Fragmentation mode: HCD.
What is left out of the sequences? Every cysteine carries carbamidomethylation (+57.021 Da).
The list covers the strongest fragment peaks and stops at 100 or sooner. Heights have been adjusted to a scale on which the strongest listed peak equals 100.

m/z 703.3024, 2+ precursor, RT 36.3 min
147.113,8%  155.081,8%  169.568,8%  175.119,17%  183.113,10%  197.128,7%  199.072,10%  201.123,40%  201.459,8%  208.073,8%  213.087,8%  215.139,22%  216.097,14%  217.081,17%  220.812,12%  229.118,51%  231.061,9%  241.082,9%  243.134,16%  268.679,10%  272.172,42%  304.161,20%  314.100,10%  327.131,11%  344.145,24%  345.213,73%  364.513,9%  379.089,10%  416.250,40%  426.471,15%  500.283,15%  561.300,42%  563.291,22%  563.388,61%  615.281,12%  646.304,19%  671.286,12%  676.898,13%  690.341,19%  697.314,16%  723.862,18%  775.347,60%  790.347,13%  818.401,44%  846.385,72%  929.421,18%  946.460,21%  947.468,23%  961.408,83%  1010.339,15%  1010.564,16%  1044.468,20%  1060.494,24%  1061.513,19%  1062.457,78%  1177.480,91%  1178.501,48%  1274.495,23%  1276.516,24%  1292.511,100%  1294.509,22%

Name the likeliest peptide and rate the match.
IDDTDAEDDAPTK
Assignment confidence: 0.99

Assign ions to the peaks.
{"1292.51": "y12", "1177.48": "y11", "961.41": "y9", "1062.46": "y10", "345.21": "y3", "846.39": "y8", "775.35": "y7", "229.12": "b2", "416.25": "y4", "201.12": "a2", "344.15": "b3", "1274.50": "y12-H2O", "646.30": "y6", "217.08": "internal DT", "199.07": "internal DT-H2O", "231.06": "internal DD", "147.11": "y1"}

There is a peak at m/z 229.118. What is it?
Peak m/z 229.118 -> b2: the first 2 residues (ID), charge 1+.

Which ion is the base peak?
You are looking at y12 at m/z 1292.511, which corresponds to the last 12 residues (DDTDAEDDAPTK), charge 1+.

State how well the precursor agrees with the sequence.
The theoretical m/z is 703.3019, which gives an error of +0.7 ppm.